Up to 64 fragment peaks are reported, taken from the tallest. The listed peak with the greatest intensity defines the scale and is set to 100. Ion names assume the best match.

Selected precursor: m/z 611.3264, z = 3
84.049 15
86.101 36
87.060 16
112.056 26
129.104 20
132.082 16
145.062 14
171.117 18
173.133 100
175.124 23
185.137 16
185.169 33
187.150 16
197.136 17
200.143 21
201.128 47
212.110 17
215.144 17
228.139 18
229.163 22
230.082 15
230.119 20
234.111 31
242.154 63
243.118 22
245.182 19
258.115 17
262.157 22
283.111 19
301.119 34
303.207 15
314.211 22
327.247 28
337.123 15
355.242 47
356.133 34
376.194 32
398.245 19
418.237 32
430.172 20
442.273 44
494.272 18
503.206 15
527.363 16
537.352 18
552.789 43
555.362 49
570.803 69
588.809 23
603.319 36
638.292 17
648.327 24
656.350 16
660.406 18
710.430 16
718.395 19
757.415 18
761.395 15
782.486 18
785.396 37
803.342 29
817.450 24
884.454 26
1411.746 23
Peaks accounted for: y1+ +R = 175.124, y5+ = 603.319, y7+ +TL = 817.450, b8+ = 803.342, a2+ = 185.169
Best match: LVSDEGSDIVTLDEALR
P(correct): 90%
PTMs: none
Formula: C77H130N20O31
Theoretical neutral mass: 1830.9211 Da
Neutral mass: 1830.957 Da

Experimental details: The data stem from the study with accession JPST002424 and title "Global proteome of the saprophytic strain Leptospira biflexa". Experimental condition: organism: Leptospira biflexa; strain: serovar Patoc strain Patoc 1 (Paris); fraction: gel section 9. The sample was digested using trypsin. Instrument = Q Exactive.